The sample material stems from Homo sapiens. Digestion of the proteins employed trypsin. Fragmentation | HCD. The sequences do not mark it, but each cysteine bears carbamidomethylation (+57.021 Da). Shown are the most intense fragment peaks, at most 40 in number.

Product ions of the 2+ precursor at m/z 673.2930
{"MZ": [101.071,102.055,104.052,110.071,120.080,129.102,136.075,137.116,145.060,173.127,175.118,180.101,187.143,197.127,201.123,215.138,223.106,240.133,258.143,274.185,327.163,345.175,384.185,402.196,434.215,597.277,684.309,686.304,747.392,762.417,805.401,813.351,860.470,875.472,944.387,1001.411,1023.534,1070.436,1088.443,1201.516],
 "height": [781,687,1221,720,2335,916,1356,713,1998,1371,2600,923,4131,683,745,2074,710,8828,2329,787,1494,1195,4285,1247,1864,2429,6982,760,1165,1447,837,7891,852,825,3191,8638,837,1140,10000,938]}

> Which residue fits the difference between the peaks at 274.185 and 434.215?
The spacing of 160.030 matches cysteine (C) with carbamidomethylation, whose residue mass is 160.031.

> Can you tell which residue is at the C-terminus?
R (arginine).

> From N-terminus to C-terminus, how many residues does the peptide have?
11 residues in total.

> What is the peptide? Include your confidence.
[+43.0058]-TLSGMESYCVR
Assignment confidence: 0.99

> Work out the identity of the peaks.
m/z 102.055: immonium E
m/z 104.052: immonium M
m/z 136.075: immonium Y
m/z 145.060: b1
m/z 173.127: LS-CO internal
m/z 175.118: y1
m/z 201.123: LS internal
m/z 240.133: b2-H2O
m/z 258.143: b2
m/z 274.185: y2
m/z 327.163: b3-H2O
m/z 345.175: b3
m/z 384.185: b4-H2O
m/z 402.196: b4
m/z 434.215: y3
m/z 597.277: y4
m/z 684.309: y5
m/z 813.351: y6
m/z 944.387: y7
m/z 1001.411: y8
m/z 1070.436: y9-H2O
m/z 1088.443: y9
m/z 1201.516: y10

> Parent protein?
T-complex protein 1 subunit delta (CCT4, P50991), residues 442 to 452.